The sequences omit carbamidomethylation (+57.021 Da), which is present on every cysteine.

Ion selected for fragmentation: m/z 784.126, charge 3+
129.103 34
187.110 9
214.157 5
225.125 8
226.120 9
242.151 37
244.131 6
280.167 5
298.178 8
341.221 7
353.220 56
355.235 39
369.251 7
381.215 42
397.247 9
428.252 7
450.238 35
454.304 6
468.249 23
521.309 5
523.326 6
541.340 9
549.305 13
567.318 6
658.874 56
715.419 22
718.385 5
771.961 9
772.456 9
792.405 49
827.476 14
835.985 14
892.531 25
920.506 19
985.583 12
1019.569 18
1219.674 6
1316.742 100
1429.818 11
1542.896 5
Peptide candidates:
* (-17.03)-QLGVSVIQLLPSLVKPAQSYAR | high, 99%
Mods: cyclisation to pyroglutamate on the N-terminus | Calculated monoisotopic mass: 2349.3420 Da | Bond coverage: 11 of 21 | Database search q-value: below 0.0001 | Precursor neutral mass: 2349.356 Da | Order taken from the database: Q1-L2, G3-V4, P11-L13, P16-R22
Ion assignments: int VS = 187.110 | int IQ-CO = 214.157 | b2 = 225.125 | int GVS-H2O = 226.120 | int IQ = 242.151 | int GVS = 244.131 | int LPS-H2O = 280.167 | int LPS = 298.178 | int VIQ = 341.221 | a4 = 353.220 | int IQL = 355.235 | b4 = 381.215 | int PSLV = 397.247 | int SVIQ = 428.252 | b5-H2O = 450.238 | int VIQL = 454.304 | b5 = 468.249 | b6-H2O = 549.305 | b6 = 567.318 | y12++ = 658.874 | y13++ = 715.419 | y14++ = 771.961 | y14++ 13C = 772.456 | y7 = 792.405 | y15-NH3++ = 827.476 | y15++ = 835.985 | y16++ = 892.531 | y8 = 920.506 | y18++ = 985.583 | y9 = 1019.569 | y12 = 1316.742 | y13 = 1429.818

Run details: The sample originates from Arabidopsis thaliana. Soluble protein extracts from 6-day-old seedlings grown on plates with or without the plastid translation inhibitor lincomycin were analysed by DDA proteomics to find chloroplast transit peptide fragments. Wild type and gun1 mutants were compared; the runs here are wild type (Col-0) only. Conditions of this sample: strain: Col-0; genotype: wild type; material: seedlings (cotyledons); treatment: lincomycin; time: 6 days after sowing; extract: soluble protein fraction. The protease used was trypsin. Data were collected on Q Exactive.